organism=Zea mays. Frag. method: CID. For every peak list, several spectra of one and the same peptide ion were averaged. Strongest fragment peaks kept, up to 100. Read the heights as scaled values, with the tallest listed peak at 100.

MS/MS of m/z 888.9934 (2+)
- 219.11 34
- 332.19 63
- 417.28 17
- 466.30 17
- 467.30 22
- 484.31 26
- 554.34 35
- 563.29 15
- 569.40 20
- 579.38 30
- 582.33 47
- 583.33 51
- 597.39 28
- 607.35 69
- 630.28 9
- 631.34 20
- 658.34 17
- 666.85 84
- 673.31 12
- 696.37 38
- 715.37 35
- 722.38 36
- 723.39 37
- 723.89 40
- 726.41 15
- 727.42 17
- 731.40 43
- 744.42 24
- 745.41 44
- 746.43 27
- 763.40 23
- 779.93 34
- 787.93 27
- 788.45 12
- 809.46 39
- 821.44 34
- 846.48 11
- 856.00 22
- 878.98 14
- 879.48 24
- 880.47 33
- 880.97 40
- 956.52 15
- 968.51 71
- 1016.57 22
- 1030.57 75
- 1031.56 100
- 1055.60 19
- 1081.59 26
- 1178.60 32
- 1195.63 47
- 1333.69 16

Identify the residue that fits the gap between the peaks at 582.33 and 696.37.
It works out to 114.04, which fits asparagine (N) (residue mass 114.04).

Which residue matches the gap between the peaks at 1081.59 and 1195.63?
The residue matching the gap of 114.04 is asparagine (N), residue mass 114.04.

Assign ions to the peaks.
y5 = 607.35; y6 +D = 722.38; y7 +V = 821.44; y8 +F = 968.51; y9 +L = 1081.59; y10 +N = 1195.63; y11++ +H = 666.85; y12++ +L = 723.39; y13++ +L = 779.93; b2 +AF = 219.11; b3 +L = 332.19; b5 +LH = 582.33; b6 +N = 696.37; b7 +L = 809.46; b8 +F = 956.52; b9 +V = 1055.60; y10-NH3 = 1178.60; y11-NH3++ = 658.34; a5 = 554.34; precursor-NH3++ = 880.47; y12++ iso1 = 723.89; precursor-NH3++ iso1 = 880.97

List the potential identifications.
AFLLHNLFVDTAIFR
ID confidence: 0.99

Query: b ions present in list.
b2, b3, b5, b6, b7, b8 and b9.